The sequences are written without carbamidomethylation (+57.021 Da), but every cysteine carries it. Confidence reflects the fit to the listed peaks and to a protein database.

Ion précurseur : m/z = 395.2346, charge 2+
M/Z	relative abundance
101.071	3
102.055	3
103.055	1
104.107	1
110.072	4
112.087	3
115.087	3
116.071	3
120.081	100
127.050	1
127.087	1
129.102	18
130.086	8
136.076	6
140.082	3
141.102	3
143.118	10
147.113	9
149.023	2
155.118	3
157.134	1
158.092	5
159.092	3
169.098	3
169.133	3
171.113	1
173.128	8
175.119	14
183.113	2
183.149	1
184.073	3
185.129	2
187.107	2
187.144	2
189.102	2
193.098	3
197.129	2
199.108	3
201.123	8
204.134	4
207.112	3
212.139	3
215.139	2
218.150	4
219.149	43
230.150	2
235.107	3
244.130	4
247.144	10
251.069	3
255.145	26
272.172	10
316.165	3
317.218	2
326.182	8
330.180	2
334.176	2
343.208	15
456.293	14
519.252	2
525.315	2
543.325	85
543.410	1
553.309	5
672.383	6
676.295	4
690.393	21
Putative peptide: VFSIAPR
Match confidence: 0.99
Modified residues: none
Elemental formula: C37H60N10O9
Calculated monoisotopic mass: 788.4545 Da
Precursor mass error: +0.2 ppm
Bond coverage: 6 of 6
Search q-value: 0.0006
Organism: Chlorella vulgaris
Neutral mass: 788.455 Da
Ions assigned: 175.119 (y1); 272.172 (y2); 343.208 (y3); 456.293 (y4); 543.325 (y5); 690.393 (y6); 247.144 (b2); 334.176 (b3); 158.092 (y1-NH3); 255.145 (y2-NH3); 326.182 (y3-NH3); 525.315 (y5-H2O); 672.383 (y6-H2O); 316.165 (b3-H2O); 219.149 (a2); 141.102 (internal AP-CO); 157.134 (internal IA-CO); 169.098 (internal AP); 173.128 (internal SI-CO); 183.113 (internal SI-H2O); 185.129 (internal IA); 201.123 (internal SI); 207.112 (internal FS-CO); 235.107 (internal FS); 112.087 (immonium R-NH3); 120.081 (immonium F)

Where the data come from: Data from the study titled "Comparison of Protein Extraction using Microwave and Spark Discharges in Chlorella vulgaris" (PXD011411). Sample: Chlorella vulgaris. Recorded for this sample: material: whole cells; treatment: spark discharge; extract: pellet; time: directly processed. The digestion used trypsin. Setup: Q Exactive, HCD.